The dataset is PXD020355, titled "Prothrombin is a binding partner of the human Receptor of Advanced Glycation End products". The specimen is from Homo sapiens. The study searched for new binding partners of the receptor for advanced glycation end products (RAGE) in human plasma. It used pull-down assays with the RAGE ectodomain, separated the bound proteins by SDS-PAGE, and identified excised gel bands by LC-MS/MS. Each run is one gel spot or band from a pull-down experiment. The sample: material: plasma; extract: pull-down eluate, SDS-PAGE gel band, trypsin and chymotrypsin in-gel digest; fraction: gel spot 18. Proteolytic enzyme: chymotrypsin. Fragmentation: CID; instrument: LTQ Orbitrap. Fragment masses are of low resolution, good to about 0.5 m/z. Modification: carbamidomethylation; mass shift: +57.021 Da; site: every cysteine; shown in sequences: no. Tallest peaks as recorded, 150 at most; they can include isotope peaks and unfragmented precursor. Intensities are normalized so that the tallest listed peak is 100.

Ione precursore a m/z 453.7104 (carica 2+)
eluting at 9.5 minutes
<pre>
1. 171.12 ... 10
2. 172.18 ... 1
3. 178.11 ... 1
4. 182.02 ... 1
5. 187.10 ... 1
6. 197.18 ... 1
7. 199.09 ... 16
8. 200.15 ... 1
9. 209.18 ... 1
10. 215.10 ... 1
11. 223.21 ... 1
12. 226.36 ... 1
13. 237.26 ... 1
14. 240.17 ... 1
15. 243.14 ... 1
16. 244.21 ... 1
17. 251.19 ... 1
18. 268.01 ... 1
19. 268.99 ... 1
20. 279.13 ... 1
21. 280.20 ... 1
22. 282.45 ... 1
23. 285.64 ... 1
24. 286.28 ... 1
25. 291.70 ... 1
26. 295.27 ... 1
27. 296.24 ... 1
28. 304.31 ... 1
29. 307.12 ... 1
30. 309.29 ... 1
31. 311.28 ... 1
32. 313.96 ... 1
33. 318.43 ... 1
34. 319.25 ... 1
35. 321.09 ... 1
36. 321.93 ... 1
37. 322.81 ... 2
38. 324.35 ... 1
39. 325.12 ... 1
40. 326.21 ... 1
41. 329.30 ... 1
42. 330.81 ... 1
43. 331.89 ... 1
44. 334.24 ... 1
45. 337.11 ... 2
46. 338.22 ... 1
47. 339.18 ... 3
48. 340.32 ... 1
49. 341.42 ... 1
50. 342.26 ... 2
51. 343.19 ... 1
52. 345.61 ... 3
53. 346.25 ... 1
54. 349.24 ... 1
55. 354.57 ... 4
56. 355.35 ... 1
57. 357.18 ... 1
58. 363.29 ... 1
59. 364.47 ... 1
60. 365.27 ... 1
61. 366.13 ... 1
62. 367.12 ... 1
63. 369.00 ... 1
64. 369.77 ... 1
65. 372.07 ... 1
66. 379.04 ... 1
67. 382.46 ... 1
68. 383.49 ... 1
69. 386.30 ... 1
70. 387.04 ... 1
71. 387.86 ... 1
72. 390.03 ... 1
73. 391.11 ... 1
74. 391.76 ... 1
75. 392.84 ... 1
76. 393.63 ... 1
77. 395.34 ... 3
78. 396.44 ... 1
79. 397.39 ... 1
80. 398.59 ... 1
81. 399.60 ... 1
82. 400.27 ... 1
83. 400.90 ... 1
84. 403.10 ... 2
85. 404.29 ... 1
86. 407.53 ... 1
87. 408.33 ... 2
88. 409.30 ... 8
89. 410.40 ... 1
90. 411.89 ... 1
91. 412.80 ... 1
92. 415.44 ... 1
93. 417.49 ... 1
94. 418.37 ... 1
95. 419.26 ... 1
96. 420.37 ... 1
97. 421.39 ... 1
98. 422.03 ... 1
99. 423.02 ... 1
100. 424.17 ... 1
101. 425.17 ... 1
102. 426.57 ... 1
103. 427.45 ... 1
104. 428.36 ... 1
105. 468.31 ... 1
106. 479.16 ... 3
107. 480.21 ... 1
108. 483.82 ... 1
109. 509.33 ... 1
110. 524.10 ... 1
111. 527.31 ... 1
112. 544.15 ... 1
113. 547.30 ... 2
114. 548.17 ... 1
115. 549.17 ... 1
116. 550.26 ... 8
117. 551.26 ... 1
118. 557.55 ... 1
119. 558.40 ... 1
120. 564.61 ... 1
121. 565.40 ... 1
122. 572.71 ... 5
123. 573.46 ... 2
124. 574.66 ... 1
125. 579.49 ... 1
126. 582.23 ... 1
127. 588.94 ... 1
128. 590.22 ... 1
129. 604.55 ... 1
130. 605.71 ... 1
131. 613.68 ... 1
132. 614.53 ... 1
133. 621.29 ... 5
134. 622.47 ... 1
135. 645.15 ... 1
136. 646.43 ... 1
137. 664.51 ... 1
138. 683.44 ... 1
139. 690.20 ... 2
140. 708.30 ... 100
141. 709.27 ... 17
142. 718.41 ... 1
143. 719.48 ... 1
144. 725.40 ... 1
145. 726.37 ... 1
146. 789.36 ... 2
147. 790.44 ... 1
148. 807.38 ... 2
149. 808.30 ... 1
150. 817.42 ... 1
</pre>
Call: VVSAAHCY, 99%
Mods: only the fixed ones | Theoretical neutral mass: 905.4065 Da | Backbone bonds with an ion: 4 of 7
Fragment ions:
ion	m/z
y3	479.16
y4	550.26
y5	621.29
y6	708.30
b2	199.09
y6-H2O 2+	345.61
y7-H2O 2+	395.34
b4-H2O	339.18
a2	171.12
y3 isotope	480.21
y4 isotope	551.26
y5 isotope	622.47
y6 isotope	709.27